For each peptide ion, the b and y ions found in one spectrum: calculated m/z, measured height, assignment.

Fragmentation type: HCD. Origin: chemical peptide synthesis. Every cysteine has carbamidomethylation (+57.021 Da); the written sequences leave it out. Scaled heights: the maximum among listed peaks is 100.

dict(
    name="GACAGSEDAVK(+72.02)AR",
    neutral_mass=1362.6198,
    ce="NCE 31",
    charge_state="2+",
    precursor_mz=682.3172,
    ions=[(129.066, 13, "b2"), (175.119, 60, "y1"), (246.156, 28, "y2"), (289.096, 12, "b3"), (360.134, 1, "b4"), (417.155, 6, "b5"), (446.272, 25, "y3"), (474.243, 1, "y8^2"), (538.273, 1, "y10^2"), (545.341, 12, "y4"), (616.378, 29, "y5"), (731.405, 40, "y6"), (748.257, 3, "b8"), (860.447, 22, "y7"), (947.479, 37, "y8"), (1004.501, 100, "y9"), (1075.538, 40, "y10")]
)

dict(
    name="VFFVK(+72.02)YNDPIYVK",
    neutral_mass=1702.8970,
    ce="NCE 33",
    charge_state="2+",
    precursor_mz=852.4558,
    ions=[(147.113, 18, "y1"), (246.181, 14, "y2"), (247.144, 100, "b2"), (394.213, 51, "b3"), (409.245, 33, "y3"), (493.281, 6, "b4"), (522.329, 2, "y4"), (606.319, 6, "y9^2"), (619.381, 87, "y5"), (693.397, 4, "b5"), (734.408, 8, "y6"), (848.451, 23, "y7"), (856.460, 2, "b6"), (1011.515, 58, "y8"), (1211.631, 49, "y9"), (1310.699, 19, "y10"), (1457.767, 13, "y11")]
)

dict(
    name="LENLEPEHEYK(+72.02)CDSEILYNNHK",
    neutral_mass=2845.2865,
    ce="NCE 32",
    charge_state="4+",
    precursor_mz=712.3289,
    ions=[(147.113, 14, "y1"), (243.134, 98, "b2"), (284.172, 17, "y2"), (338.164, 11, "y5^2"), (357.177, 74, "b3"), (373.193, 1, "y9^3"), (394.706, 13, "y6^2"), (398.215, 9, "y3"), (451.248, 23, "y7^2"), (470.261, 9, "b4"), (512.258, 37, "y4"), (515.769, 6, "y8^2"), (546.254, 1, "b9^2"), (559.285, 9, "y9^2"), (577.251, 2, "b13^3"), (599.304, 8, "b5"), (616.799, 5, "y10^2"), (627.786, 1, "b10^2"), (675.321, 84, "y5"), (727.844, 5, "b11^2"), (788.405, 100, "y6"), (901.489, 39, "y7"), (942.925, 1, "y14^2"), (1030.532, 15, "y8"), (1091.500, 1, "b9"), (1117.564, 13, "y9"), (1232.591, 12, "y10"), (1254.564, 3, "b10"), (1454.680, 1, "b11")]
)

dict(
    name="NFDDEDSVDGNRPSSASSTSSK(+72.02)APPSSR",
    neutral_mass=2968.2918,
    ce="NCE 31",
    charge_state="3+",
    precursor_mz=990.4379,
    ions=[(175.119, 10, "y1"), (262.119, 26, "b2"), (262.151, 4, "y2"), (272.148, 15, "y5^2"), (349.183, 4, "y3"), (377.146, 14, "b3"), (407.725, 1, "y7^2"), (446.236, 11, "y4"), (492.173, 6, "b4"), (494.757, 1, "y9^2"), (543.289, 100, "y5"), (614.326, 36, "y6"), (621.215, 4, "b5"), (632.312, 2, "y12^2"), (736.242, 2, "b6"), (814.442, 8, "y7"), (823.274, 1, "b7"), (881.440, 3, "y17^2"), (901.474, 11, "y8"), (922.342, 1, "b8"), (938.461, 1, "y18^2"), (966.972, 31, "y19^2"), (988.506, 17, "y9"), (1024.486, 31, "y20^2"), (1037.369, 2, "b9"), (1074.020, 11, "y21^2"), (1089.553, 5, "y10"), (1117.536, 33, "y22^2"), (1175.049, 26, "y23^2"), (1176.585, 7, "y11"), (1178.494, 1, "b22^2"), (1214.013, 1, "b23^2"), (1239.571, 8, "y24^2"), (1262.539, 3, "b24^2"), (1263.618, 7, "y12"), (1297.084, 26, "y25^2"), (1334.655, 4, "y13"), (1354.581, 38, "b26^2"), (1354.598, 38, "y26^2"), (1364.535, 1, "b12"), (1421.687, 2, "y14"), (1548.620, 1, "b14"), (1605.771, 1, "y16"), (1706.689, 1, "b16"), (1793.721, 1, "b17")]
)

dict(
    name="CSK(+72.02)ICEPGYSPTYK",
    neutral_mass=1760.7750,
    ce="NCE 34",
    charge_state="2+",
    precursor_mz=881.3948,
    ions=[(147.113, 21, "y1"), (310.176, 15, "y2"), (508.277, 46, "y4"), (595.309, 30, "y5"), (912.446, 100, "y8"), (1041.489, 17, "y9")]
)

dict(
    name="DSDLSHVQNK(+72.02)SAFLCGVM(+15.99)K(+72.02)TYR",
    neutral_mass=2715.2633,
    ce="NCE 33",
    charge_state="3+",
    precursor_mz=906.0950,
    ions=[(175.119, 53, "y1"), (203.066, 5, "b2"), (318.093, 15, "b3"), (338.182, 33, "y2"), (439.230, 34, "y3"), (598.781, 53, "b10^2"), (639.346, 46, "y4"), (642.297, 12, "b11^2"), (655.268, 28, "b6"), (677.815, 10, "b12^2"), (751.350, 10, "b13^2"), (754.337, 35, "b7"), (786.381, 58, "y5"), (882.395, 46, "b8"), (885.450, 18, "y6"), (942.471, 100, "y7"), (996.438, 45, "b9"), (1196.554, 25, "b10"), (1283.586, 10, "b11"), (1354.623, 30, "b12"), (1501.692, 26, "b13")]
)

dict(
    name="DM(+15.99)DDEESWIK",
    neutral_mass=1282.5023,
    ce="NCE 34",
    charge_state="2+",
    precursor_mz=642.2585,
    ions=[(147.113, 79, "y1"), (260.197, 42, "y2"), (263.070, 47, "b2"), (378.097, 15, "b3"), (446.276, 19, "y3"), (493.124, 13, "b4"), (533.308, 31, "y4"), (662.351, 25, "y5"), (791.393, 36, "y6"), (906.420, 52, "y7"), (1021.447, 100, "y8")]
)

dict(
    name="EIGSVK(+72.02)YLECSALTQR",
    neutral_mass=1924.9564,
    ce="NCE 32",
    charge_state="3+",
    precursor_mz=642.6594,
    ions=[(175.119, 31, "y1"), (243.134, 11, "b2"), (303.178, 4, "y2"), (387.187, 40, "b4"), (404.225, 4, "y3"), (425.221, 4, "b7^2"), (482.729, 1, "y8^2"), (486.256, 7, "b5"), (517.309, 5, "y4"), (546.285, 1, "b9^2"), (588.346, 7, "y5"), (675.378, 6, "y6"), (686.372, 5, "b6"), (761.877, 100, "b13^2"), (876.430, 1, "b15^2"), (962.519, 3, "b8"), (1409.662, 1, "b12")]
)

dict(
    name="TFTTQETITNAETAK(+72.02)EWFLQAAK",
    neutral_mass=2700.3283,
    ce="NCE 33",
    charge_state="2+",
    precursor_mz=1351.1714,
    ions=[(147.113, 18, "y1"), (218.150, 23, "y2"), (249.123, 73, "b2"), (289.187, 55, "y3"), (350.171, 32, "b3"), (417.246, 57, "y4"), (451.219, 8, "b4"), (530.330, 81, "y5"), (579.277, 22, "b5"), (677.398, 96, "y6"), (708.320, 30, "b6"), (809.368, 15, "b7"), (863.477, 100, "y7"), (922.452, 10, "b8"), (992.520, 69, "y8"), (1023.499, 7, "b9"), (1192.636, 62, "y9"), (1208.579, 15, "b11"), (1242.600, 5, "b21^2"), (1263.673, 45, "y10"), (1364.721, 61, "y11"), (1493.763, 54, "y12"), (1564.801, 44, "y13"), (1678.844, 39, "y14"), (1779.891, 77, "y15"), (1892.975, 18, "y16"), (1994.023, 11, "y17")]
)

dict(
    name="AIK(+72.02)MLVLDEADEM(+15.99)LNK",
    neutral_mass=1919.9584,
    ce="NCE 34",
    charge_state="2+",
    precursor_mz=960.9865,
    ions=[(147.113, 16, "y1"), (185.128, 9, "b2"), (261.156, 15, "y2"), (374.240, 8, "y3"), (385.245, 100, "b3"), (516.285, 23, "b4"), (521.275, 7, "y4"), (629.369, 11, "b5"), (650.318, 12, "y5"), (765.345, 8, "y6"), (836.382, 11, "y7"), (965.424, 12, "y8"), (1080.451, 22, "y9"), (1193.535, 31, "y10"), (1292.604, 17, "y11"), (1405.688, 11, "y12"), (1536.728, 6, "y13")]
)

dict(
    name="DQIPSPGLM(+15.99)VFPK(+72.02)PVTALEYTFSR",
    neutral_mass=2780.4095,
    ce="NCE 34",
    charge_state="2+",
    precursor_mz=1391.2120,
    ions=[(175.119, 15, "y1"), (244.093, 82, "b2"), (262.151, 7, "y2"), (357.177, 15, "b3"), (409.219, 7, "y3"), (510.267, 11, "y4"), (673.330, 20, "y5"), (802.373, 13, "y6"), (915.457, 10, "y7"), (986.494, 12, "y8"), (987.506, 7, "y16^2"), (1087.542, 13, "y9"), (1283.663, 66, "y11"), (1333.699, 10, "y23^2"), (1483.779, 10, "y12"), (1580.832, 100, "y13"), (1727.900, 28, "y14"), (1826.969, 11, "y15")]
)

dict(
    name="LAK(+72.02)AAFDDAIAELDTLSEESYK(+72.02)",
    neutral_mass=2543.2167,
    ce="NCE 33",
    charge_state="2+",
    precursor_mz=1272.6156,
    ions=[(185.128, 17, "b2"), (385.245, 100, "b3"), (456.282, 22, "b4"), (527.319, 16, "b5"), (598.272, 14, "y4"), (727.314, 14, "y5"), (814.346, 61, "y6"), (927.431, 18, "y7"), (1028.478, 32, "y8"), (1143.505, 26, "y9"), (1159.599, 10, "b11"), (1256.589, 17, "y10"), (1385.632, 22, "y11"), (1456.669, 41, "y12")]
)

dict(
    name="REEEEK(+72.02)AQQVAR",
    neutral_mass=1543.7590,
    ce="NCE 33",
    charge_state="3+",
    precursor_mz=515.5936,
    ions=[(175.119, 53, "y1"), (237.145, 5, "y4^2"), (246.156, 27, "y2"), (286.151, 6, "b2"), (345.224, 41, "y3"), (415.194, 15, "b3"), (436.751, 3, "y7^2"), (472.720, 3, "b7^2"), (473.283, 100, "y4"), (544.236, 23, "b4"), (600.778, 2, "b9^2"), (601.342, 88, "y5"), (672.379, 85, "y6"), (673.279, 52, "b5"), (872.495, 6, "y7"), (873.395, 49, "b6"), (944.432, 26, "b7"), (1072.491, 8, "b8"), (1200.549, 3, "b9")]
)